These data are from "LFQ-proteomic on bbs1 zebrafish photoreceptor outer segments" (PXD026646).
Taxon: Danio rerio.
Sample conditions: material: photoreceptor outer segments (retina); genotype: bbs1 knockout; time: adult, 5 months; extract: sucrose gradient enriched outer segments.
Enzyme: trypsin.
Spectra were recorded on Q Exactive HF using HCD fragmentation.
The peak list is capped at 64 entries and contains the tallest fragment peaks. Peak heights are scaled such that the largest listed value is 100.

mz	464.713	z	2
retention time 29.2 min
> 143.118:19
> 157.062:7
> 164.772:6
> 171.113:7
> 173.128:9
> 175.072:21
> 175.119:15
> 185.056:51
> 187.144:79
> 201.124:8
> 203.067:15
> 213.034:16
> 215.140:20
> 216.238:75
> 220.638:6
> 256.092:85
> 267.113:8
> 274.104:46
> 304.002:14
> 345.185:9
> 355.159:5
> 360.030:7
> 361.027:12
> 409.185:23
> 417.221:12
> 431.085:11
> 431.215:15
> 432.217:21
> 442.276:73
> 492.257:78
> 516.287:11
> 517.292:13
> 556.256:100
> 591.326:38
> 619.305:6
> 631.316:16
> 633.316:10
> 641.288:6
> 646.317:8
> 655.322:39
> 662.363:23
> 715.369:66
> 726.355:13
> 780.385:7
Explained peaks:
y1+ +R: 175.119
y3+ +SM[Oxidation]: 409.185
y4+ +F: 556.256
y5+ +V: 655.322
y6+ +A: 726.355
b2+ +DS: 203.067
b3+ +A: 274.104
y3-CH4SO+: 345.185
y4-CH4SO+: 492.257
y5-CH4SO+: 591.326
y6-CH4SO+: 662.363
b2-H2O+: 185.056
b3-H2O+: 256.092
b4-H2O+: 355.159
a2+: 175.072
Proposed peptides:
- DSAVFSM[Oxidation]R	99%
PTMs: oxidation on M7
Matched intensity: 50%
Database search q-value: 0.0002